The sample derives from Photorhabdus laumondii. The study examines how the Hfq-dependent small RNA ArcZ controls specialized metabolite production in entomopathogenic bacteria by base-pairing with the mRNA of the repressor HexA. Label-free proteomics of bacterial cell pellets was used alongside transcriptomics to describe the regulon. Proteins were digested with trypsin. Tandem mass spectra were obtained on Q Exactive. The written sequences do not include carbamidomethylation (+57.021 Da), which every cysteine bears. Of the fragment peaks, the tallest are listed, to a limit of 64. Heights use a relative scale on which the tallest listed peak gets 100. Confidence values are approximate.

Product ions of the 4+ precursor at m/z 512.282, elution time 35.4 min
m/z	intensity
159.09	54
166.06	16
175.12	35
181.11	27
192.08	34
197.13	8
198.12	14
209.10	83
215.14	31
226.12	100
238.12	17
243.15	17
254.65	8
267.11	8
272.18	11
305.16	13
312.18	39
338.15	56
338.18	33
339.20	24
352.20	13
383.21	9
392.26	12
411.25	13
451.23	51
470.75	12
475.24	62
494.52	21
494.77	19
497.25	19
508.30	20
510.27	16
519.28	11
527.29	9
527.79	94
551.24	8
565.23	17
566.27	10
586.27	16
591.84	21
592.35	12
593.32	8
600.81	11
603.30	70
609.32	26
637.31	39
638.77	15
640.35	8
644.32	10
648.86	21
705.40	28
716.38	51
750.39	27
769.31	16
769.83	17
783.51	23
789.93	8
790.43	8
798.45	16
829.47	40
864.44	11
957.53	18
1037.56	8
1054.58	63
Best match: AHELWLNKPQILQHYR
Reliability: 99%
Mods: none
Formula: C95H144N28O23
Source protein: DNA helicase II (uvrD, A0A6L9JIE3)
Residues: 199-214
Protein's organism: Photorhabdus laumondii
Measured neutral mass: 2045.099 Da
Peak annotations:
- y1, 175.12
- y2, 338.18
- y3, 475.24
- y3^2, 238.12
- y4, 603.30
- y5, 716.38
- y6, 829.47
- y7, 957.53
- y8, 1054.58
- y8^2, 527.79
- y8^3, 352.20
- y9^2, 591.84
- y10^2, 648.86
- y11^2, 705.40
- y12^2, 798.45
- y15^4, 494.52
- b2, 209.10
- b3, 338.15
- b4, 451.23
- b4^2, 226.12
- b5, 637.31
- b6, 750.39
- b7, 864.44
- y4-NH3, 586.27
- y7-NH3^2, 470.75
- y8-NH3, 1037.56
- y8-NH3^2, 519.28
- y10-NH3^2, 640.35
- y12-NH3^2, 789.93
- b10-NH3^2, 600.81
- a2, 181.11
- a5, 609.32
- NK internal, 243.15
- HE internal, 267.11
- PQI internal, 339.20
- HELW internal, 566.27
- imm. W, 159.09
- y15^4 13C, 494.77
- y9^2 13C, 592.35
- y12-NH3^2 13C, 790.43
Another precursor seems to contribute: RPENFCGMHFFNPVHR, 4+, precursor 511.99. Ions: y2 312.18, b3 383.21, y3 411.25, b4 497.25, y4 508.30, b5 644.32